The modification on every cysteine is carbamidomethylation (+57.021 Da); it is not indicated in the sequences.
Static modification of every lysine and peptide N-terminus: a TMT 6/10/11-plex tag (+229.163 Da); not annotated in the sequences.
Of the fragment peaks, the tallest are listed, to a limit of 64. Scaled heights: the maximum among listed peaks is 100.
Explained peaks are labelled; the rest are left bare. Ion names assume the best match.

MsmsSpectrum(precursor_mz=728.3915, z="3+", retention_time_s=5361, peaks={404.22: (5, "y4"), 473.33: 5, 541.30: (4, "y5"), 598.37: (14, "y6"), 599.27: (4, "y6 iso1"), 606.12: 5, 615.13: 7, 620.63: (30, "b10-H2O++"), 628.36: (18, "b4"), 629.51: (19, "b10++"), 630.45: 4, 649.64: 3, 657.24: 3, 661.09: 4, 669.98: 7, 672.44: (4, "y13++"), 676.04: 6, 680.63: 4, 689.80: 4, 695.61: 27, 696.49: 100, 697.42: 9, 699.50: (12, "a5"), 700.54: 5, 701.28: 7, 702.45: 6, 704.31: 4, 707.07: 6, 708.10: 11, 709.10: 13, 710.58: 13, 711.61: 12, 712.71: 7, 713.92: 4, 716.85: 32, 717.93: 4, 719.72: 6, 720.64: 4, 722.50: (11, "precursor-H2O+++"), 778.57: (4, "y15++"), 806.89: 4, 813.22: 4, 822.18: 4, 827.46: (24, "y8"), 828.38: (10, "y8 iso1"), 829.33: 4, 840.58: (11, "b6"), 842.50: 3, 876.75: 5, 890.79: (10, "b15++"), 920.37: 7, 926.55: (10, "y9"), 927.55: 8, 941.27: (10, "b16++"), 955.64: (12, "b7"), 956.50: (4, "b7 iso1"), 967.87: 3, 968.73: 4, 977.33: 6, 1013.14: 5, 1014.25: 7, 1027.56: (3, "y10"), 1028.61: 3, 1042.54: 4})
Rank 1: TSPLVLDSNTVTQGHTAGR
Estimated probability: 99%
PTMs: only the fixed ones | Calculated mass: 2182.1545 Da | Error: -0.8 ppm | Share of listed intensity explained: 36% | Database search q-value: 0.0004 | Organism: Homo sapiens | Measured neutral mass: 2182.153 Da | Order not fixed by the main ion series: T1-L4, V5-L6, S8-N9, T12-Q13, A17-R19

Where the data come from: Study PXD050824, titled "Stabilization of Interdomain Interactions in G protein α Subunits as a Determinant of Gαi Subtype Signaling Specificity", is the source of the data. Biological source: Homo sapiens. Peptides were produced with trypsin as the protease. Acquisition: CID on Orbitrap Fusion. Fragment tolerance: 0.5 m/z.